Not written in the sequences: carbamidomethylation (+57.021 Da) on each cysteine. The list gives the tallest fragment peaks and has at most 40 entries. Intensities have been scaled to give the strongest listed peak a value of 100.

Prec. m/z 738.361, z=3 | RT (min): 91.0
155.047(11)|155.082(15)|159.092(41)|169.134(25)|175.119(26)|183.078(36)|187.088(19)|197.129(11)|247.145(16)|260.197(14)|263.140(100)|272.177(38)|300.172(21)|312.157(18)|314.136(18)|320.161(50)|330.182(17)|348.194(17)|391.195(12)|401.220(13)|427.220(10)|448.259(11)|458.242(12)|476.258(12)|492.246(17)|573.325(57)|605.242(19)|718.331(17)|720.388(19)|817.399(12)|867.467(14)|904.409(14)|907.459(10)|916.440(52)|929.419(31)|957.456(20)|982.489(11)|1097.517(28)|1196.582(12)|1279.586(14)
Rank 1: LWSAGHHDIVN[Deamidated]DFFPSEIK (prob. 0.99)
PTMs: deamidation on N11
Elemental formula: C103H145N25O30
Explained intensity: 36%
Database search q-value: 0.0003
Observed mass: 2212.061 Da
Peak assignments:
159.092 W immonium
260.197 y2
272.177 a2
300.172 b2
314.136 PSE internal
427.220 PSEI internal
458.242 b4
573.325 y5
720.388 y6
867.467 y7
904.409 b8
957.456 y17++
982.489 y8
1097.517 y9
1196.582 y10

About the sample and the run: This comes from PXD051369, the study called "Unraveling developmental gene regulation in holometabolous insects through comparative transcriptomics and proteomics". This one is from Bombyx mori. Sample details: material: whole animal; time: pupa, day 3 post-pupation; stage: pupa. Peptides were produced with trypsin as the protease. Note that the data were acquired on Orbitrap Exploris 480 with HCD fragmentation.